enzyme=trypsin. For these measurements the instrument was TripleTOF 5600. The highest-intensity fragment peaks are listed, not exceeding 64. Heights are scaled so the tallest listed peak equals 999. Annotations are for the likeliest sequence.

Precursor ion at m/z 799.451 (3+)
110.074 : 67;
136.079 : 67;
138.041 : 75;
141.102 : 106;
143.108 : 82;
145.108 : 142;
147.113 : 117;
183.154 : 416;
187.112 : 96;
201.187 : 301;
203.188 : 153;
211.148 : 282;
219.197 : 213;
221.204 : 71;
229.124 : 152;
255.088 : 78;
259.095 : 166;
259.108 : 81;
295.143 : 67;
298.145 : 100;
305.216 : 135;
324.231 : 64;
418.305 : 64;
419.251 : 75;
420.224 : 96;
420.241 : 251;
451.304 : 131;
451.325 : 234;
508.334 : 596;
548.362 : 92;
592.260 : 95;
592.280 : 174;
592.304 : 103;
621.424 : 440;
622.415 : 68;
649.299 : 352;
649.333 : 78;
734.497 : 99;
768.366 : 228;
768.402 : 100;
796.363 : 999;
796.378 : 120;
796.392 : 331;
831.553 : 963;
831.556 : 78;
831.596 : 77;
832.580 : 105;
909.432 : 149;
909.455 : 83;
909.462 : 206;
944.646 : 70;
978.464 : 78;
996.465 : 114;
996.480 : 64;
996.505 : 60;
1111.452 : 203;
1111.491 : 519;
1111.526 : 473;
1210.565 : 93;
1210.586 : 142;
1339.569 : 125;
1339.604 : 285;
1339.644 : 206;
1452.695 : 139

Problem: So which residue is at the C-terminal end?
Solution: Lysine, written K.

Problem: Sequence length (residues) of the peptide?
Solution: 17 residues in total.

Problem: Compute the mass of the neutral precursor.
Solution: The m/z less the proton mass (1.00728), all multiplied by 3, is 2395.331 Da.

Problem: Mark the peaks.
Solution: y1 +K[iTRAQ8plex] at 451.325 | y2 +G at 508.334 | y3 +I at 621.424 | y4 +I at 734.497 | y5 +P at 831.556 | y6 +L at 944.646 | b1 +[iTRAQ8plex]-D at 420.241 | b3 +GD at 592.280 | b4 +G at 649.299 | b5 +F at 796.378 | b6 +L at 909.462 | b7 +S at 996.505 | b8 +D at 1111.526 | b9 +V at 1210.586 | b10 +E at 1339.644 | b11 +L at 1452.695 | b7-H2O at 978.464 | LLP internal at 324.231

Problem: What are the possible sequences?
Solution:
1. [iTRAQ8plex]-DGDGFLSDVELLPIIGK[iTRAQ8plex] - high